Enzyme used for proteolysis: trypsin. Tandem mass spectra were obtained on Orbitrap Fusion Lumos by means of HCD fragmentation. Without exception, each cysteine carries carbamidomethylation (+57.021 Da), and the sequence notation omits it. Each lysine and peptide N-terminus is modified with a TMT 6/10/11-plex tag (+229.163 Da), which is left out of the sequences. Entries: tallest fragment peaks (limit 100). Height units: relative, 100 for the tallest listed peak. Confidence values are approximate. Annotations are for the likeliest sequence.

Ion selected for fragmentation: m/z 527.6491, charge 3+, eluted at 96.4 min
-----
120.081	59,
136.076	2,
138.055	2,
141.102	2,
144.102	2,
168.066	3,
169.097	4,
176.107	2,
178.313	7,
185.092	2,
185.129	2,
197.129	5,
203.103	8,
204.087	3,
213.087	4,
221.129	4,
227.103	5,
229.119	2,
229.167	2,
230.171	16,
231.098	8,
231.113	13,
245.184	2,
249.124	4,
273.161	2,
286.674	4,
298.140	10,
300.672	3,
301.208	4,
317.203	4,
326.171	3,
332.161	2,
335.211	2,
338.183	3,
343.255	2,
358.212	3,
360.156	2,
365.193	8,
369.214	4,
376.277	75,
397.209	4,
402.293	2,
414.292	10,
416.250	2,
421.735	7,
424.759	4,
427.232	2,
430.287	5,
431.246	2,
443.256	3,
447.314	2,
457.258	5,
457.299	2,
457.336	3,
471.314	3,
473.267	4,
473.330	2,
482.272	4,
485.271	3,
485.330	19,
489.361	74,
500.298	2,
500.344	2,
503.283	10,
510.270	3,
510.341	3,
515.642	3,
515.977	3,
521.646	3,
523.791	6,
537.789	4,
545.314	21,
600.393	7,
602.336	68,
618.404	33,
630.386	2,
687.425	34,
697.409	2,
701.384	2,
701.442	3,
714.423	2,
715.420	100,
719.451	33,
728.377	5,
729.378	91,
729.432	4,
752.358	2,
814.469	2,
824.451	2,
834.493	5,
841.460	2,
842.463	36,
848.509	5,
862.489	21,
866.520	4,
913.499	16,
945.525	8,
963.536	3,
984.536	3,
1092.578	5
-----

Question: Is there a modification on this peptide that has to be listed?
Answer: No modification to report.

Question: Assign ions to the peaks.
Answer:
- 376.277: y1
- 489.361: y2
- 245.184: y2^2
- 618.404: y3
- 719.451: y4
- 866.520: y5
- 317.203: b1
- 430.287: b2
- 545.314: b3
- 602.336: b4
- 715.420: b5
- 862.489: b6
- 963.536: b7
- 1092.578: b8
- 600.393: y3-18
- 701.442: y4-18
- 848.509: y5-18
- 424.759: y5-18^2
- 697.409: b5-18
- 945.525: b7-18
- 402.293: a2
- 687.425: a5
- 834.493: a6
- 521.646: p-18^3
- 203.103: internal TE-28
- 213.087: internal TE-18
- 221.129: internal FT-28
- 229.119: internal ID
- 231.098: internal TE
- 231.113: internal FT-18
- 249.124: internal FT
- 120.081: Imm-F
- 230.171: tag ion

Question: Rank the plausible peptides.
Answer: SIDGLFTELK, probability 99%

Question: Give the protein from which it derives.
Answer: Protein REDUCED CHLOROPLAST COVERAGE 3 (REC3, F4HZK4), residues 617 to 626 (shared; other genes: 2).